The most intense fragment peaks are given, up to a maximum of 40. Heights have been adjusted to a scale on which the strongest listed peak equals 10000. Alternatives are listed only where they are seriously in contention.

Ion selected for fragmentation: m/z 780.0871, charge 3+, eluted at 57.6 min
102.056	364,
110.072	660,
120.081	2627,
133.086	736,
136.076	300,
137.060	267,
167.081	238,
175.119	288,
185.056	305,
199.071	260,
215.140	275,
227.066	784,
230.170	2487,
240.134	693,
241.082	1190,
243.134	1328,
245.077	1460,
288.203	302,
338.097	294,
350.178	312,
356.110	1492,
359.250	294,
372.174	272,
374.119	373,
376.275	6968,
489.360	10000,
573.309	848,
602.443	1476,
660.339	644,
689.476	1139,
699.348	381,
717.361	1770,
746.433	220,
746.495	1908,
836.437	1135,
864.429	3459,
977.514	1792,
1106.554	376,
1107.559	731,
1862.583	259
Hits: {"[+229.1629]-DK[+100.0160]SGFIEEDELGSILK[+229.1629]": 0.90}
PTMs: a TMT 6/10/11-plex tag on the N-terminus, succinylation on K2 and a TMT 6/10/11-plex tag on K16
Error: +1.6 ppm
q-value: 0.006
Source protein: Parvalbumin alpha (Pvalb, P32848)
Residues: 54-69
Neutral mass: 2337.239 Da
Residues the ladder does not order: D1-K2, E8-L11
Identified fragments: 102.056: immonium E; 120.081: immonium F; 215.140: IE-CO internal; 227.066: ED-H2O internal; 230.170: whole tag; 243.134: IE internal; 245.077: ED internal; 350.178: b4-H2O^2; 356.110: EED-H2O internal; 359.250: y1-NH3; 372.174: IEE internal; 374.119: EED internal; 376.275: y1; 489.360: y2; 573.309: b2; 602.443: y3; 660.339: b3; 689.476: y4; 699.348: b4-H2O; 717.361: b4; 746.495: y5; 836.437: a5; 864.429: b5; 977.514: b6; 1106.554: b7

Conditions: Organism of origin: Mus musculus. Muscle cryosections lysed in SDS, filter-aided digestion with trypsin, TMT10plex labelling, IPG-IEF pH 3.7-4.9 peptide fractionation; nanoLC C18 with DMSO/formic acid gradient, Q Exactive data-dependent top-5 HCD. Experimental condition: strain: C57BL/6 background; material: tibialis anterior muscle; health: mixed: healthy and Duchenne muscular dystrophy models; time: 16 weeks of age; multiplexed genotypes: wild type, mdx, mdx52 (3 mice each); fraction: IEF fraction 05. Digested with trypsin. The instrument was Q Exactive, and the fragmentation method was HCD.